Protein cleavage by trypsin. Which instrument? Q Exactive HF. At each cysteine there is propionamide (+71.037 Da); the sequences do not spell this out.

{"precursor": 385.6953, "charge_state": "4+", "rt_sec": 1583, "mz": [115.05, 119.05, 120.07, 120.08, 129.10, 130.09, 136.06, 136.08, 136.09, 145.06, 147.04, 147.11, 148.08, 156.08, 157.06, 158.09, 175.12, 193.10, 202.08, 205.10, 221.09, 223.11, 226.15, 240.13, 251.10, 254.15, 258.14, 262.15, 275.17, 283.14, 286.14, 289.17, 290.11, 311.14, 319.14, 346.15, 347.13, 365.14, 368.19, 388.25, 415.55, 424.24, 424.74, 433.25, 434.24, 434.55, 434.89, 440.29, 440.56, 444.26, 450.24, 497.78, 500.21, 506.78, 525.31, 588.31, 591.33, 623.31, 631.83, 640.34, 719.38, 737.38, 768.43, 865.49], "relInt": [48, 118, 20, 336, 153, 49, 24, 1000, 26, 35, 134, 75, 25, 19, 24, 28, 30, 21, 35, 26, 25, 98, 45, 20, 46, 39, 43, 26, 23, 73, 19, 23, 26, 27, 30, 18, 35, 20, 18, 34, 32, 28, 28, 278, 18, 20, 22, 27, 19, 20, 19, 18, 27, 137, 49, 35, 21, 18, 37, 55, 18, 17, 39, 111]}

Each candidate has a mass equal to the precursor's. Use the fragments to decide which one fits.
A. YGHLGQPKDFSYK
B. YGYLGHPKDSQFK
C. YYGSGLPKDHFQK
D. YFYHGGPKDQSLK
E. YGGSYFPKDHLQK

E, that is, YGGSYFPKDHLQK.

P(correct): 99%
What each peak is:
m/z 115.05: internal GG
m/z 120.08: immonium F
m/z 129.10: y1-H2O
m/z 130.09: y1-NH3
m/z 136.08: immonium Y
m/z 145.06: internal GS
m/z 147.11: y1
m/z 193.10: a2
m/z 202.08: internal GGS
m/z 221.09: b2
m/z 223.11: internal SY-CO
m/z 226.15: internal PK
m/z 251.10: internal SY
m/z 258.14: y2-NH3
m/z 275.17: y2
m/z 283.14: internal YF-CO
m/z 289.17: y7+++
m/z 311.14: internal YF
m/z 347.13: b4-H2O
m/z 365.14: b4
m/z 388.25: y3
m/z 424.24: y7-H2O++
m/z 433.25: y7++
m/z 440.56: y11+++
m/z 497.78: y8-H2O++
m/z 506.78: y8++
m/z 525.31: y4
m/z 588.31: y9++
m/z 591.33: internal PKDHL
m/z 623.31: y5-NH3
m/z 631.83: y10++
m/z 640.34: y5
m/z 719.38: internal PKDHLQ
m/z 768.43: y6
m/z 865.49: y7